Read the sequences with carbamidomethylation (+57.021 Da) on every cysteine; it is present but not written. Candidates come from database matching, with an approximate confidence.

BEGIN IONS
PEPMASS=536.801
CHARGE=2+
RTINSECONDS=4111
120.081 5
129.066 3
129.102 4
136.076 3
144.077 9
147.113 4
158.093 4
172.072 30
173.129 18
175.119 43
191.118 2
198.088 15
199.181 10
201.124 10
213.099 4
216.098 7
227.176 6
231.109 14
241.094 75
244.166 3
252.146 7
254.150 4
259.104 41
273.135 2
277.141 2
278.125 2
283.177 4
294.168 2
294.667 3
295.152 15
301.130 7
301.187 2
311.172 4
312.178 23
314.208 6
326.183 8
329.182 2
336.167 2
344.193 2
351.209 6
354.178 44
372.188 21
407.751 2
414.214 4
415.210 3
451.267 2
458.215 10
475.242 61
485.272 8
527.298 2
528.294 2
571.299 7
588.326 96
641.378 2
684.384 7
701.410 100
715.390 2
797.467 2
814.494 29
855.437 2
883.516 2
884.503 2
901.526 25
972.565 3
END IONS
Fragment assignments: imm Y 136.076; a2 144.077; y1-NH3 158.093; b2 172.072; int. SL-CO 173.129; y1 175.119; int. LL-CO 199.181; int. SL 201.124; int. LL 227.176; a3 231.109; b3-H2O 241.094; b3 259.104; int. YH-CO 273.135; y2-H2O 294.168; y4++ 294.667; y2-NH3 295.152; int. YH 301.130; y2 312.178; int. SLL 314.208; a4 344.193; y5++ 351.209; b4-H2O 354.178; b4 372.188; y6++ 407.751; int. LYH 414.214; y7++ 451.267; y3-NH3 458.215; y3 475.242; b5 485.272; int. LLYH 527.298; y4-NH3 571.299; y4 588.326; y5-NH3 684.384; y5 701.410; y6-NH3 797.467; y6 814.494; y7-H2O 883.516; y7-NH3 884.503; y7 901.526; y8 972.565
Potential peptides:
- [Carbamyl]-GASLLLYHR [confident]
Formula: C48H77N15O13 | Explained intensity: 89% | Bond coverage: 8 of 8 | Observed mass: 1071.587 Da | Order not fixed by the main ion series: none

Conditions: This sample is of Homo sapiens origin. Digestion protease: trypsin. Frag. method: HCD.